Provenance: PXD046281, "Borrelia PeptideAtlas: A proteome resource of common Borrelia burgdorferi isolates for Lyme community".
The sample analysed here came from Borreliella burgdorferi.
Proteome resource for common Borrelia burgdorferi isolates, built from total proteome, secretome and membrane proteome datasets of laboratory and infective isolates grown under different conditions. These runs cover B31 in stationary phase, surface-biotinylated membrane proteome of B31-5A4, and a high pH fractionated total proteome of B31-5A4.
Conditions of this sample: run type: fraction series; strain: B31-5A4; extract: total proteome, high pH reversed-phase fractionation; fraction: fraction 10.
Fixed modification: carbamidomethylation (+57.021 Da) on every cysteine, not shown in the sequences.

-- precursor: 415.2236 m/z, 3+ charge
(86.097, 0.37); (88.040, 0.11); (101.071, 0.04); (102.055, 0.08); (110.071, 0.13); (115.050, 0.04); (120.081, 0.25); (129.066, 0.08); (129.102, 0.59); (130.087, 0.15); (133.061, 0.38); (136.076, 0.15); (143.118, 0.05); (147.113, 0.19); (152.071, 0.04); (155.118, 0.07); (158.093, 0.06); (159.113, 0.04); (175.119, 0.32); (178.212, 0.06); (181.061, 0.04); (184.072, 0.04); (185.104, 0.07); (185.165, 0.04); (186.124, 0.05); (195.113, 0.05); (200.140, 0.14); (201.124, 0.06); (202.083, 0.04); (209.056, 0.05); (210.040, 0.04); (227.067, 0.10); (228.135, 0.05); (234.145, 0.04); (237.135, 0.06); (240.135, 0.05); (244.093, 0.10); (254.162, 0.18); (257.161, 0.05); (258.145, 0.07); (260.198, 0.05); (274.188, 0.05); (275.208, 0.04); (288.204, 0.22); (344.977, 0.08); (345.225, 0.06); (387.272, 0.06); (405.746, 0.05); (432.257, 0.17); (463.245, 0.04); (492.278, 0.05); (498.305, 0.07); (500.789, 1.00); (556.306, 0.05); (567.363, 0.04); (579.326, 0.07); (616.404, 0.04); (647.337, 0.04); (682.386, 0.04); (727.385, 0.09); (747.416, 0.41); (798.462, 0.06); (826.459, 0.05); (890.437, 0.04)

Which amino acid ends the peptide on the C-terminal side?
Lysine, written K.

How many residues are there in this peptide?
11 amino acid residues.

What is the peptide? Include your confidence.
KGT(+79.97)KLFGLDGK, probability 0.95

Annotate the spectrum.
  147.113 y1
  432.257 y4
  186.124 b2
  184.072 b3 2+
  463.245 b8 2+
  129.102 y1-H2O
  130.087 y1-NH3
  86.097 imm. L/I
  88.040 imm. D
  120.081 imm. F

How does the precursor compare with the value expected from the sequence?
Error in ppm: +9.3 (calculated m/z 415.2197).

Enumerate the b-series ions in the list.
b2, b3 and b8.

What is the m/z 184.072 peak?
The ion observed at m/z 184.072 is b3 2+. It represents the first 3 residues (KGT), charge 2+.

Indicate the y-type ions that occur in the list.
y1 and y4.